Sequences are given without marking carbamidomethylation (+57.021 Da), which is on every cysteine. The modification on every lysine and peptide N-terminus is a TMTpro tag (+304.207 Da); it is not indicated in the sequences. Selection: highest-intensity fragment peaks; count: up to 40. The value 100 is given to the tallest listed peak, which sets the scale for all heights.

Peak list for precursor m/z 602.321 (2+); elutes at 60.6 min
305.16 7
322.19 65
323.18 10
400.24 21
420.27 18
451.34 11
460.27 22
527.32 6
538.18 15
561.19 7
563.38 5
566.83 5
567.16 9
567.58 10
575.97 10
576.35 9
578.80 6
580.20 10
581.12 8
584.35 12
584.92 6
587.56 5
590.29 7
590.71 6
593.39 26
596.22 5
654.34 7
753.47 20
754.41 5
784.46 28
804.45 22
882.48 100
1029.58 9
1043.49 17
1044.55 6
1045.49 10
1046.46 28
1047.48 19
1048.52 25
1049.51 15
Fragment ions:
y2 +FR: 322.19
y3 +E: 451.34
y6 +AYV: 784.46
b1 +D: 420.27
b3 +AY: 654.34
b4 +V: 753.47
b5 +E: 882.48
b6 +F: 1029.58
y2-17: 305.16
precursor-18^2: 593.39
b4 isotope: 754.41
Hits:
  DAYVEFR: firm, 99%
Formula: C49[13C]7H83N11[15N]2O16; Matched intensity: 47%; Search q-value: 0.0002; Source protein: MrfA-like Zn-binding domain-containing protein (KY5_6043, A0A291QH79); Location: 468-474; Organism: Streptomyces formicae; Neutral mass: 1202.627 Da

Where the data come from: The material is from Streptomyces formicae. Sample details: material: whole-cell biomass; medium: SFM agar; time: 5 days growth. Digestion enzyme: trypsin. The instrument was Orbitrap Eclipse, and the fragmentation method was CID. Fragment masses are of low resolution, good to about 0.5 m/z.